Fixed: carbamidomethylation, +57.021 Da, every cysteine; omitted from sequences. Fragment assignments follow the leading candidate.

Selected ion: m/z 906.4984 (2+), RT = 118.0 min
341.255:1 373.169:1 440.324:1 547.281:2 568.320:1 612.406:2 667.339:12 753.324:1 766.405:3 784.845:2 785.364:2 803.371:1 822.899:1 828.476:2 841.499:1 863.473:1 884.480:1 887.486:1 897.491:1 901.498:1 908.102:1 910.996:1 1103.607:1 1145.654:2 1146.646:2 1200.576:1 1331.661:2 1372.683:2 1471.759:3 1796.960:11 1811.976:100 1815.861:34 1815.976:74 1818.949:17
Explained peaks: y5 = 667.339, y13 = 1471.759, y6 = 766.405, b8 = 828.476, b11 = 1145.654, b6 = 612.406, y12 = 1372.683, b4 = 440.324, b3 = 341.255, precursor-H2O 2+ = 897.491, y10 = 1200.576
Likeliest peptide: KLVVATDTAFVPFEFK
Certainty: 0.90
Calculated mass: 1810.9869 Da; Precursor mass error: -2.6 ppm; Matched intensity: 10%; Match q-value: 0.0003; Protein match: Glutamine-binding periplasmic protein (glnH, P0AEQ5); Protein positions: 26-41; Measured neutral mass: 1810.982 Da

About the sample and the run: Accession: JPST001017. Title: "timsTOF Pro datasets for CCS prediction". The sample derives from Escherichia coli. Sample conditions: run type: fraction series; extract: tryptic digest, SCX StageTip fractionation; fraction: SCX fraction 1. Proteolysis was carried out with trypsin. The measurements were made on timsTOF Pro.